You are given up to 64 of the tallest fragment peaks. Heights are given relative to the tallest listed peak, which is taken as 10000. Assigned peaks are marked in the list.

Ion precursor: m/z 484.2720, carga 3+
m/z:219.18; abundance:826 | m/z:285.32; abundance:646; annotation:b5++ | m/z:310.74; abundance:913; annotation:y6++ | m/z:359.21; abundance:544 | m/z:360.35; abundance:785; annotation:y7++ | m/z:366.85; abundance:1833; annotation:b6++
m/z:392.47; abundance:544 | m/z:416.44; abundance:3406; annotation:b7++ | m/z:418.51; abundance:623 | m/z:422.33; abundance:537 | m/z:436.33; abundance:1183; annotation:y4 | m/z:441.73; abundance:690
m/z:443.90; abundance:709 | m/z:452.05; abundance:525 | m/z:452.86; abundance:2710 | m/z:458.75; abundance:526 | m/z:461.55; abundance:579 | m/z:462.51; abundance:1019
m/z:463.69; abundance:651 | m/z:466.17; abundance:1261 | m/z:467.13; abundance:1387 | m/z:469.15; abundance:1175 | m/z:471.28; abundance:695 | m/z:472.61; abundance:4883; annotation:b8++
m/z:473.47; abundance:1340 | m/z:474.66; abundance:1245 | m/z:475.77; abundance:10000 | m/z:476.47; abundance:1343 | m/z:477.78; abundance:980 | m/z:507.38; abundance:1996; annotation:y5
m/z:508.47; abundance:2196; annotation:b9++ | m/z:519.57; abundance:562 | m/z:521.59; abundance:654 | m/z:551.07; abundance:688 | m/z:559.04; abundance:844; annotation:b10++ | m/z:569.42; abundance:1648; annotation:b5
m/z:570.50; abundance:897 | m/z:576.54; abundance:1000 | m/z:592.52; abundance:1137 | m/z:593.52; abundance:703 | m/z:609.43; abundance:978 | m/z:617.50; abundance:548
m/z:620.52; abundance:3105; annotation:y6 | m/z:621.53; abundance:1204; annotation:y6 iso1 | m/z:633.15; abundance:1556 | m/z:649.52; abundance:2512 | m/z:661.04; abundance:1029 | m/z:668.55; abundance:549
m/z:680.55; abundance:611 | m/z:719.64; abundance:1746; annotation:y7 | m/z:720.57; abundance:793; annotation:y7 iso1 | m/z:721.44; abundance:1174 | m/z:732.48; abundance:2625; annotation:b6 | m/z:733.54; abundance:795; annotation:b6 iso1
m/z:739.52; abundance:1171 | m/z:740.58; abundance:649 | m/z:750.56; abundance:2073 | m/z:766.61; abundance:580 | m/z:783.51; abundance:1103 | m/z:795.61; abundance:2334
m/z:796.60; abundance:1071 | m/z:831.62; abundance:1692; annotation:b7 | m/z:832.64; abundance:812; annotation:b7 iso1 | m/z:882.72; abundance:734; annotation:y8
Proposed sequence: RVNQAYVIATSTK, 99%
Calculated monoisotopic mass: 1449.7940 Da; Precursor error: +0.1 ppm; Intensity explained: 39%; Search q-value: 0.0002

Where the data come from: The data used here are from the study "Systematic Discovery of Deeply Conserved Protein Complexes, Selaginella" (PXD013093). Sampled organism(s): Selaginella moellendorffii. Recorded for this sample: run type: fraction series; material: green tissue; extract: native protein extract, size exclusion chromatography; fraction: SEC fraction 04. Protease used: trypsin. Spectra from Orbitrap Fusion Lumos. Expect fragment mass errors of up to 0.5 m/z.